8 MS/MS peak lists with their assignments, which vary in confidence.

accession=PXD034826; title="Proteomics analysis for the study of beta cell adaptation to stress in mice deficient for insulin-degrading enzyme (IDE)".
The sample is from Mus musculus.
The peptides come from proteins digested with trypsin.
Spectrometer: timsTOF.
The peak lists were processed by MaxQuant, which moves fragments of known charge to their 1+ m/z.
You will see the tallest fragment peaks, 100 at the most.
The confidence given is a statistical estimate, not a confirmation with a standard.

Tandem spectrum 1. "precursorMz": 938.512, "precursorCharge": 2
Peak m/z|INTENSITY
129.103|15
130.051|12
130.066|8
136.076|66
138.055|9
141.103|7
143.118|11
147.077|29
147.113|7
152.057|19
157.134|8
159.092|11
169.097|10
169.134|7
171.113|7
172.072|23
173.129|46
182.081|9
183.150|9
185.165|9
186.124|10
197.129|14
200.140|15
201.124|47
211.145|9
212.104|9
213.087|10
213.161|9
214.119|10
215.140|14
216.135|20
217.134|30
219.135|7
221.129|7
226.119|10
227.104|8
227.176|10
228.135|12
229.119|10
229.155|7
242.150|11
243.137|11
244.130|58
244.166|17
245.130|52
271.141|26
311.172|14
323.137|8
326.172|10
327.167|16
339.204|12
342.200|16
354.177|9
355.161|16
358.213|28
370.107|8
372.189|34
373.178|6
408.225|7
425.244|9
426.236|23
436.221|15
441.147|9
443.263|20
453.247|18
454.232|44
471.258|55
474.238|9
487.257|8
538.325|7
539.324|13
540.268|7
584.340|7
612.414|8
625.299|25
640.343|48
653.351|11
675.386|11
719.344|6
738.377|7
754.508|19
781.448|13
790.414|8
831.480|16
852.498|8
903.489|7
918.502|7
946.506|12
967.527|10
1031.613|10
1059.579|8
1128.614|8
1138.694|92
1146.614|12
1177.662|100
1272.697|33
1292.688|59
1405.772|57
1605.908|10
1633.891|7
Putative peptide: SLGNVIDPLDVIHGVSLQ (prob. 99%)
Cleavage: one end was not made by the enzyme
Interpreted peaks: [(130.05, "y1-NH3"), (147.08, "y1"), (173.13, "a2"), (201.12, "b2"), (226.12, "GVS-H2O internal"), (242.15, "y2-H2O"), (243.14, "y2-NH3"), (244.13, "GVS internal"), (271.14, "GNV internal"), (326.17, "IDP internal"), (354.18, "b4-H2O"), (355.16, "b4-NH3"), (372.19, "b4"), (425.24, "VIDP internal"), (443.26, "a5"), (453.25, "b5-H2O"), (454.23, "b5-NH3"), (471.26, "b5"), (538.33, "PLDVI internal"), (584.34, "b6"), (640.34, "y6"), (675.39, "PLDVIH internal"), (852.50, "y8"), (967.53, "y9"), (1177.66, "y11"), (1292.69, "y12"), (1405.77, "y13")]

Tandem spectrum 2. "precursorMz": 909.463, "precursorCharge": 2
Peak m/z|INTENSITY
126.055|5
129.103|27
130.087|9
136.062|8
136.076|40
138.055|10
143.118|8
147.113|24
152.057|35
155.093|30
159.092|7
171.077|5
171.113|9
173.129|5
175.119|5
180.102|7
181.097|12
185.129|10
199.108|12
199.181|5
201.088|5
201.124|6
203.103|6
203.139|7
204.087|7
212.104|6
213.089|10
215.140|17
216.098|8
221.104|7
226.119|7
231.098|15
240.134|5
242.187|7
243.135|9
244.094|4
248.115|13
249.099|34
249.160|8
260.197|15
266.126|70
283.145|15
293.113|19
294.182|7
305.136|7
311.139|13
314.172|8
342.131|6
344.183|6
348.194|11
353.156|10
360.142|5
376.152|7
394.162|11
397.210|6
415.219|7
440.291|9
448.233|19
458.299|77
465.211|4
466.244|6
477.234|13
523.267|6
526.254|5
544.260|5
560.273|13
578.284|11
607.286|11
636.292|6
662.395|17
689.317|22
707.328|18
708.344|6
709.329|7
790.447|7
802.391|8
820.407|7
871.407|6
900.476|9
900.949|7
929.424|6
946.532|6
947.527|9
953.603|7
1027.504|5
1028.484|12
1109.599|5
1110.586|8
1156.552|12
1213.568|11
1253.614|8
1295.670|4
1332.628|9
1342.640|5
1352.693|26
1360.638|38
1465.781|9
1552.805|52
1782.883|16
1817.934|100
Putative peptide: HQSLGGQ(+0.98)YGVQGFPTIK (prob. 55%) or HQSLGGQYGVQ(+0.98)GFPTIK (prob. 5%)
The site of the modification is ambiguous.
Interpreted peaks under the best match: [(129.10, "y1-H2O"), (130.09, "y1-NH3"), (136.08, "immonium Y"), (143.12, "LG-CO internal"), (147.11, "y1"), (171.11, "LG internal"), (173.13, "SL-CO internal"), (181.10, "PT-H2O internal"), (199.11, "PT internal"), (201.12, "SL internal"), (215.14, "TI internal"), (216.10, "QS internal"), (242.19, "y2-H2O"), (244.09, "GGQ(+0.98) internal"), (248.12, "b2-H2O"), (249.10, "b2-NH3"), (260.20, "y2"), (266.13, "b2"), (293.11, "Q(+0.98)Y internal"), (353.16, "b3"), (440.29, "y4-H2O"), (448.23, "b4-H2O"), (458.30, "y4"), (465.21, "b9^2"), (466.24, "b4"), (523.27, "b5"), (607.29, "b12^2"), (662.40, "y6"), (709.33, "b7"), (790.45, "y7"), (900.95, "parent-NH3^2"), (929.42, "b9"), (946.53, "y9"), (1028.48, "b10"), (1109.60, "y10"), (1156.55, "b11"), (1213.57, "b12"), (1295.67, "y12"), (1342.64, "b13-H2O"), (1352.69, "y13"), (1360.64, "b13"), (1465.78, "y14"), (1552.81, "y15"), (1817.93, "parent")]

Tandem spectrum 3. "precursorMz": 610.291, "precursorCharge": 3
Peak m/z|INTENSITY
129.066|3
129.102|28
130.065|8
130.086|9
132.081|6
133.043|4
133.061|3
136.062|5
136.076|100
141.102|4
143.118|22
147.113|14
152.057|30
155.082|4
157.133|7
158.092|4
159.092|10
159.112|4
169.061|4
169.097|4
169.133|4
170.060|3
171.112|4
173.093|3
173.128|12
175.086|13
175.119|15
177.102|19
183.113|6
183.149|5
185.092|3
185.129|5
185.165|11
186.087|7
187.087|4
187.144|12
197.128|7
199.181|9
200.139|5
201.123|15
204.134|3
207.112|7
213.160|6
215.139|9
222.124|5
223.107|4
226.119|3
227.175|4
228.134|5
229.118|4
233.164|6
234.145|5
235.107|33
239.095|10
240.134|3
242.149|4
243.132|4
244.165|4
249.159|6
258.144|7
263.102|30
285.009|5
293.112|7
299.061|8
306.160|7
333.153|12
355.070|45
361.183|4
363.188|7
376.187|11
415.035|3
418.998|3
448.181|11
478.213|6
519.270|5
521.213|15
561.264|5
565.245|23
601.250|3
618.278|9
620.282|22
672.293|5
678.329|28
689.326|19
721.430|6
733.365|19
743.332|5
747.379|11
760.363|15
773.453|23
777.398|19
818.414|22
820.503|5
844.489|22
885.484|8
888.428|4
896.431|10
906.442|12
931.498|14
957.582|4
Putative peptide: (+57.02)-FQDLGAAYEVLSDSEK (prob. 70%)
Interpreted peaks: [(129.10, "y1-H2O"), (130.09, "y1-NH3"), (136.08, "immonium Y"), (147.11, "y1"), (173.09, "y3-H2O^2"), (177.10, "a1"), (242.15, "LGA internal"), (258.14, "y2-H2O"), (333.15, "b2"), (363.19, "y3"), (448.18, "b3"), (478.21, "y4"), (561.26, "b4"), (565.25, "y5"), (618.28, "b5"), (672.29, "b6-NH3"), (678.33, "y6"), (689.33, "b6"), (743.33, "b7-NH3"), (760.36, "b7"), (777.40, "y7"), (888.43, "y8-H2O"), (906.44, "y8")]

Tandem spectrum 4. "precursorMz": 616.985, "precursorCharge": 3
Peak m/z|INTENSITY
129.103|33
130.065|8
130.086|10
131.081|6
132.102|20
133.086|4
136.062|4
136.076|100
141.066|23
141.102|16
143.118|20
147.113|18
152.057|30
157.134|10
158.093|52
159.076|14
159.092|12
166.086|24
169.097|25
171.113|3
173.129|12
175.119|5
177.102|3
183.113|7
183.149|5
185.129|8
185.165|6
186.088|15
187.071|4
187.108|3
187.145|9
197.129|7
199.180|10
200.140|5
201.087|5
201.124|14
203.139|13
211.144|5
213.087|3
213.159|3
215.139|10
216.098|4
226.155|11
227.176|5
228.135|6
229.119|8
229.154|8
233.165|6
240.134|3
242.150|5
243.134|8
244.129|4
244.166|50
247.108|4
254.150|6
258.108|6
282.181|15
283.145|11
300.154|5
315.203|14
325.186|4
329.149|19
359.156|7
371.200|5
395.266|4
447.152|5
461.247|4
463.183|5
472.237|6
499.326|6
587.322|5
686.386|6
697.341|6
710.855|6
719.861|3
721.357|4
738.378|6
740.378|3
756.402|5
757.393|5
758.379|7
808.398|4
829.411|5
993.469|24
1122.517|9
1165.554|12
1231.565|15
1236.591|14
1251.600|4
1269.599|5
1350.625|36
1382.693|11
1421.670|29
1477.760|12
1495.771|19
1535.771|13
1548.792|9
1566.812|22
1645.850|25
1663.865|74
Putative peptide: NAPAIIFIDELDAIAPK plus a calcium ion in place of two protons (+37.947 Da), site not determined (prob. 90%)
Interpreted peaks: [(129.10, "y1-H2O"), (130.09, "y1-NH3"), (147.11, "y1"), (158.09, "a2"), (186.09, "b2"), (226.16, "y2-H2O"), (240.13, "APA internal"), (244.17, "y2"), (282.18, "PAI internal"), (283.15, "b3"), (300.15, "LDA internal"), (315.20, "y3"), (395.27, "PAII internal"), (499.33, "y5"), (993.47, "b9"), (1122.52, "b10"), (1251.60, "y11-H2O"), (1269.60, "y11"), (1350.63, "b12"), (1382.69, "y12"), (1421.67, "b13"), (1477.76, "y13-H2O"), (1495.77, "y13"), (1548.79, "y14-H2O"), (1566.81, "y14"), (1645.85, "y15-H2O"), (1663.87, "y15")]

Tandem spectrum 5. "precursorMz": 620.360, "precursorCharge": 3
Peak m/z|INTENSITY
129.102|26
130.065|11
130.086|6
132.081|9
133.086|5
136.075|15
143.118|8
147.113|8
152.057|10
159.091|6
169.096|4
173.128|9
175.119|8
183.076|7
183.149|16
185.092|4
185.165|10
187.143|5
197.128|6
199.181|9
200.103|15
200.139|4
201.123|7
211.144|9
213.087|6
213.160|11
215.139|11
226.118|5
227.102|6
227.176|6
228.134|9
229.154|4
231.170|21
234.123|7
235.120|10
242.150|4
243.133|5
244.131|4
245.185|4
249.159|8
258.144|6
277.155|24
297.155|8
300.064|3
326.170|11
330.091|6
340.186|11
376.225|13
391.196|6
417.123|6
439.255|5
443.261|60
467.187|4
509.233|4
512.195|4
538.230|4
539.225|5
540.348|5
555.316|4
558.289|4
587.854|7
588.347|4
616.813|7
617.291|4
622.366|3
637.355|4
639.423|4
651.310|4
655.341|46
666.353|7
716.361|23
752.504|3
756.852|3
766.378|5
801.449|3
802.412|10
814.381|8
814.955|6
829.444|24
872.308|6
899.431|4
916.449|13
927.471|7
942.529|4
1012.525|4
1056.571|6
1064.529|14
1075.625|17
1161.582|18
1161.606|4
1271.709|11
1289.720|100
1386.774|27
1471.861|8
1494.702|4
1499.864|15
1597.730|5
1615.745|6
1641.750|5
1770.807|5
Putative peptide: KAQLVVIAHDVDPIELV (prob. 99%)
Cleavage: one end was not made by the enzyme
Interpreted peaks: [(200.14, "b2"), (213.16, "y2-H2O"), (231.17, "y2"), (326.17, "DPI internal"), (340.19, "PIE internal"), (467.19, "HDVD internal"), (540.35, "b5"), (587.85, "b11^2"), (639.42, "b6"), (752.50, "b7"), (814.96, "b15^2"), (1075.63, "b10"), (1271.71, "b12-H2O"), (1289.72, "b12"), (1386.77, "b13"), (1471.86, "a14"), (1499.86, "b14")]

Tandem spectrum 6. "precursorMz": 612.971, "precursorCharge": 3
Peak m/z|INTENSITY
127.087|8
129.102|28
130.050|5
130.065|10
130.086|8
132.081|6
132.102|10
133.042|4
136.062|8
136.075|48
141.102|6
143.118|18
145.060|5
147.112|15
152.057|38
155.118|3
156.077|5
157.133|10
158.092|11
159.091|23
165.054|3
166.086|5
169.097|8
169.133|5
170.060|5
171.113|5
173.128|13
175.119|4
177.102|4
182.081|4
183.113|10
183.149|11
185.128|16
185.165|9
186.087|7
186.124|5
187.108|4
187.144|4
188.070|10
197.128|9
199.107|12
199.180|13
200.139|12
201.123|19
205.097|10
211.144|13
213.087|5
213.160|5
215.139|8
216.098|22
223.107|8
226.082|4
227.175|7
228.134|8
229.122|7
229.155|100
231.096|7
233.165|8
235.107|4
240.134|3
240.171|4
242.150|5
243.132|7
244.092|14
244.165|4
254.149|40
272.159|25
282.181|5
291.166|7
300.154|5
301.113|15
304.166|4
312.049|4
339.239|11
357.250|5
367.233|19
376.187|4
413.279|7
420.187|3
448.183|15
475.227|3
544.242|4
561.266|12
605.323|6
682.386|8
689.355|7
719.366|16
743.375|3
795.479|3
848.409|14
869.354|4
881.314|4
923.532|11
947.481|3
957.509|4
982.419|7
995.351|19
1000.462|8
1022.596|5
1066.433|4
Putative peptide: (+57.02)-GADFLVTEVENGGSLGSK (prob. 40%)
Interpreted peaks: [(129.10, "y1-H2O"), (130.09, "y1-NH3"), (147.11, "y1"), (158.09, "a2"), (186.09, "b2"), (291.17, "y3"), (301.11, "b3"), (420.19, "a4"), (448.18, "b4"), (561.27, "b5"), (605.32, "y7"), (719.37, "y8"), (743.38, "b7-H2O"), (848.41, "y9"), (947.48, "y10")]

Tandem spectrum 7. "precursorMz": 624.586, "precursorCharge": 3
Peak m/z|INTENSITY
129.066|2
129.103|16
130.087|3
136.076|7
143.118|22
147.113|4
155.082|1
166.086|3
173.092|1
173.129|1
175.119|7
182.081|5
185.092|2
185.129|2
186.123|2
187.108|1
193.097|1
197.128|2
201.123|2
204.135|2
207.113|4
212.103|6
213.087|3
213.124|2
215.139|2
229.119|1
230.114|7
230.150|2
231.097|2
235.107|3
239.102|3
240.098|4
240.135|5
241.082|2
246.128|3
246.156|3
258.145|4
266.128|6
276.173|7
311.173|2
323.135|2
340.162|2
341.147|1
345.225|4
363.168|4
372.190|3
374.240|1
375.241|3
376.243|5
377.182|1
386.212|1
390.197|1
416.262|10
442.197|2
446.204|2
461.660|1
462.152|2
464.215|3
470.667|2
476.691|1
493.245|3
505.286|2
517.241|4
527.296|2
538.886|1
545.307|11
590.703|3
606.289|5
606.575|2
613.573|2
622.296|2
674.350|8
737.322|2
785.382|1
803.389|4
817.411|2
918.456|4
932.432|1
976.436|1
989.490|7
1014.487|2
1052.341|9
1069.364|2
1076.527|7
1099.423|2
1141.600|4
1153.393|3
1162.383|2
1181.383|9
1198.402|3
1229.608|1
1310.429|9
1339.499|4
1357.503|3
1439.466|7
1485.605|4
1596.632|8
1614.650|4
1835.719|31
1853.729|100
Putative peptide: QEEKEEEEEEEAVAR and a calcium ion in place of two protons (+37.947 Da), position not fixed by the fragments (prob. 90%)
Interpreted peaks: [(175.12, "y1"), (230.11, "a2"), (240.10, "b2-H2O"), (241.08, "b2-NH3"), (246.16, "y2"), (345.23, "y3"), (416.26, "y4"), (461.66, "b7-H2O^2"), (462.15, "b7-NH3^2"), (470.67, "b7^2"), (527.30, "y5-H2O"), (538.89, "y13^3"), (545.31, "y5"), (590.70, "b9-H2O^2"), (674.35, "y6"), (785.38, "y7-H2O"), (803.39, "y7"), (932.43, "y8"), (1052.34, "b8-NH3"), (1069.36, "b8"), (1099.42, "y9"), (1181.38, "b9-NH3"), (1198.40, "b9"), (1310.43, "b10-NH3"), (1339.50, "y11-H2O"), (1357.50, "y11"), (1439.47, "b11-NH3"), (1485.61, "y12"), (1596.63, "y13-H2O"), (1614.65, "y13")]

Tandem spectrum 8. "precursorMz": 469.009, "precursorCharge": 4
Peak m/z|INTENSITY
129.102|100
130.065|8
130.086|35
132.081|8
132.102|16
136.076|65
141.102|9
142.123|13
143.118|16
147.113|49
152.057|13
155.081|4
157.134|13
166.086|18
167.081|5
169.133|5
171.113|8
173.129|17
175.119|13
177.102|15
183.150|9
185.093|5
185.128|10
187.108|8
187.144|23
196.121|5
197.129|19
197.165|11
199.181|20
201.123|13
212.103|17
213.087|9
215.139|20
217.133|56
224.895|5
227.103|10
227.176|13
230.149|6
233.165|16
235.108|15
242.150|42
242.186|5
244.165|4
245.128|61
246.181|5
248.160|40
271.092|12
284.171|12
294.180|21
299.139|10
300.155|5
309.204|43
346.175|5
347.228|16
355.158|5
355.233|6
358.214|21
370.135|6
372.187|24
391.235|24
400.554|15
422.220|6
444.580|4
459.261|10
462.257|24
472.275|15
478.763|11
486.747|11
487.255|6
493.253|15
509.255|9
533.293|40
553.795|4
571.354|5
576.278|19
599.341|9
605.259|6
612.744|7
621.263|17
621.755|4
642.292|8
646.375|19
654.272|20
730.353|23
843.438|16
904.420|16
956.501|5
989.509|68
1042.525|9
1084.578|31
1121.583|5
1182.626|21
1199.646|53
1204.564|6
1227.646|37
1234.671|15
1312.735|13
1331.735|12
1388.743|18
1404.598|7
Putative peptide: no reliable match